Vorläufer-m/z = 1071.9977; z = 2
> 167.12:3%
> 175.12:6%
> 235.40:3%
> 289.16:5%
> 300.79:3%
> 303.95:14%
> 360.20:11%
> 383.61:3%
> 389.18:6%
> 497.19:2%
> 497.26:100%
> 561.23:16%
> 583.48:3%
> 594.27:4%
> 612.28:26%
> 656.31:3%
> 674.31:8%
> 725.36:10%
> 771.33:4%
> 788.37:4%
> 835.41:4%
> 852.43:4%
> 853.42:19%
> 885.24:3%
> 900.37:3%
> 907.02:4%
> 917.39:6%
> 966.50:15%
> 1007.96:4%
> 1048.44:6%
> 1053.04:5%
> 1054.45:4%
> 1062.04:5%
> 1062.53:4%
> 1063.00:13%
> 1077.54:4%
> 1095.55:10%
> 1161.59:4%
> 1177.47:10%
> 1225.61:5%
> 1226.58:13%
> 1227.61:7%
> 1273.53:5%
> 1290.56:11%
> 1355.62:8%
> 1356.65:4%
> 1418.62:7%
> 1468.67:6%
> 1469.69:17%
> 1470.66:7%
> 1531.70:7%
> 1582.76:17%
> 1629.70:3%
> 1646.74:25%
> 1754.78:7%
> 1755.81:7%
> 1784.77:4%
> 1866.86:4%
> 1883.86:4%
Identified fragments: y1 +R (175.12); y2 +N (289.16); y3 +A (360.20); y4 +H (497.26); y5 +N(+0.98) (612.28); y6 +L (725.36); y7 +Q (853.42); y8 +I (966.50); y9 +E (1095.55); y10 +M (1226.58); y11 +E (1355.62); y12 +N (1469.69); y13 +L (1582.76); y15 +GD (1754.78); y16 +E (1883.86); y17++ +M (1007.96); b3 +KME (389.18); b5 +GD (561.23); b6 +L (674.31); b7 +N (788.37); b8 +E (917.39); b9 +M (1048.44); b10 +E (1177.47); b11 +I (1290.56); b12 +Q (1418.62); b13 +L (1531.70); b14 +N(+0.98) (1646.74); y9-H2O (1077.54); y16-NH3 (1866.86); b6-H2O (656.31); b7-NH3 (771.33); b8-NH3 (900.37); b11-NH3 (1273.53); b14-NH3 (1629.70); prec-H2O++ (1063.00)
Top candidate: KMEGDLNEMEIQLN(+0.98)HANR
Probability correct: 0.99
Modifications: deamidation on N14
Chemical formula: C87H143N27O32S2
Theoretical neutral mass: 2141.9834 Da
Share of listed intensity explained: 79%
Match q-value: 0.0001
Precursor neutral mass: 2141.981 Da

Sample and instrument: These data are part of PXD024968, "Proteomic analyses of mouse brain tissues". This one is from Mus musculus. Proteolysis: trypsin. The peptide ions were fragmented by HCD; the mass spectrometer was Q Exactive HF.